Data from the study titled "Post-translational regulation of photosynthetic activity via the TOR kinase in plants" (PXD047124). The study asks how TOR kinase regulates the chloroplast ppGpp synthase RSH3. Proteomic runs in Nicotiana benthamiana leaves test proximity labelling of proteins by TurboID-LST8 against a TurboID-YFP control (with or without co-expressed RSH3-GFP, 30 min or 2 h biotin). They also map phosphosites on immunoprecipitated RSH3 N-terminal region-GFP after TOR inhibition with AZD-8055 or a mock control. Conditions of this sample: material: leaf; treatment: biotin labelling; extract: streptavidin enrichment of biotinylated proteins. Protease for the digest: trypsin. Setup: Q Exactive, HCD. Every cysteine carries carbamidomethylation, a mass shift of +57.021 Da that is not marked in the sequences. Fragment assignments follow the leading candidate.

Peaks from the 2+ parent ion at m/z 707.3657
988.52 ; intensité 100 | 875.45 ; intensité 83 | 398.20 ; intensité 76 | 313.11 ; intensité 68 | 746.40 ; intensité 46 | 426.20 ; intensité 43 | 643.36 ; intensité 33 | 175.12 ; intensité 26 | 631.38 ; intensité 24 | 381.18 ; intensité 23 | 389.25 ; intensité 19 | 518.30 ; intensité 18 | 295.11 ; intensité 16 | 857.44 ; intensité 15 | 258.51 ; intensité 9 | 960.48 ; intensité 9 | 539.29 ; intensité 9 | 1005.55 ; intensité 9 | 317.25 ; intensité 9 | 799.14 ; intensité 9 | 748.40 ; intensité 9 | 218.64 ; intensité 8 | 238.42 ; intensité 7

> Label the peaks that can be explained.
{"175.12": "y1", "295.11": "b3-H2O", "313.11": "b3", "389.25": "y3", "398.20": "a4", "426.20": "b4", "518.30": "y4", "539.29": "b5", "631.38": "y5", "746.40": "y6", "857.44": "y7-H2O", "875.45": "y7", "988.52": "y8"}

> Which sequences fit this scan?
  [Gln->pyro-Glu]-QSNILEDLETLR [secure]

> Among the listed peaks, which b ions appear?
b3, b4 and b5.

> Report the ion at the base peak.
m/z: 988.52 | Ion: y8 | Description: the last 8 residues (LEDLETLR), charge 1+

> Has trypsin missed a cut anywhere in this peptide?
No missed cleavages.